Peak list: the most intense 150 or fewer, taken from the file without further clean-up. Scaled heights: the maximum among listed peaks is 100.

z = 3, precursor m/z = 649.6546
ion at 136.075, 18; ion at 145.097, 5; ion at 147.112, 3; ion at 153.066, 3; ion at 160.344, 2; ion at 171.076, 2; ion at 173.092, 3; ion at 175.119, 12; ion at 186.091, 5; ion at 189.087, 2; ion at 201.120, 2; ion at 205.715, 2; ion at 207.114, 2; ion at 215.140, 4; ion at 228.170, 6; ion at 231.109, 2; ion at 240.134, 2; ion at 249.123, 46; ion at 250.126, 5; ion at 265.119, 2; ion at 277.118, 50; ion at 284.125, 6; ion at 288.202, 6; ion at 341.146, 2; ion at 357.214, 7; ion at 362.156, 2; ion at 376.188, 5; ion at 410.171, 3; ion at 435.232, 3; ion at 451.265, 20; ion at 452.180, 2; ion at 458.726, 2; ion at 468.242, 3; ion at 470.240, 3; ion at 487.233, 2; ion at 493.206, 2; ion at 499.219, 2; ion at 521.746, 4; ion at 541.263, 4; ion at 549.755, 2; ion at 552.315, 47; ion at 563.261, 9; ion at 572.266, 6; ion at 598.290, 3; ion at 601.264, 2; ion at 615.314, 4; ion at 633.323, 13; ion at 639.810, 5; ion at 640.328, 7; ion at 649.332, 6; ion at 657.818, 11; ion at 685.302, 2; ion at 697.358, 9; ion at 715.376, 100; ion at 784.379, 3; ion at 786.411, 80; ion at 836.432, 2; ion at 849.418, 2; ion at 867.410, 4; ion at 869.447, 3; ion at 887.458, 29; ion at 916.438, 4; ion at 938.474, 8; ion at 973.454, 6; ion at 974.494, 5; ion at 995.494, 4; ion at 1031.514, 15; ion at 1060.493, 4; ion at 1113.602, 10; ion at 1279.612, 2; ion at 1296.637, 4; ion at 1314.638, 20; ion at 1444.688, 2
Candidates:
1. FEVKEPGEGSTAYTYIR 99%
Modified residues: none; Molecular formula: C88H131N21O29; Monoisotopic mass: 1945.9422 Da; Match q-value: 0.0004; Precursor neutral mass: 1945.942 Da
Explained peaks:
136.075: imm(Y)
145.097: int(TA-CO)
171.076: int(ST-H2O)
173.092: int(TA)
175.119: y1
189.087: int(ST)
228.170: int(VK)
249.123: a2
250.126: a2 13C
265.119: int(YT)
277.118: b2
284.125: int(EPG)
288.202: y2
341.146: int(PGEG)
357.214: int(EVK)
376.188: b3
435.232: y7-H2O++
451.265: y3
458.726: b8++
487.233: b9++
499.219: int(AYTY)
521.746: b10-H2O++
541.263: int(YTYI)
552.315: y4
572.266: b11-H2O++
615.314: b5-H2O
633.323: b5
657.818: y12++
697.358: y5-H2O
715.376: y5
786.411: y6
869.447: y7-H2O
887.458: y7
916.438: b8
973.454: b9
974.494: y8
1031.514: y9
1060.493: b10
1314.638: y12

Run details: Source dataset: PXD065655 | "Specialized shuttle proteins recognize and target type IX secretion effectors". Taxon: Flavobacterium johnsoniae. Protease used: trypsin. Note that the instrument was Q Exactive Plus. Where isotope peaks gave a fragment's charge, it was converted to its singly charged m/z.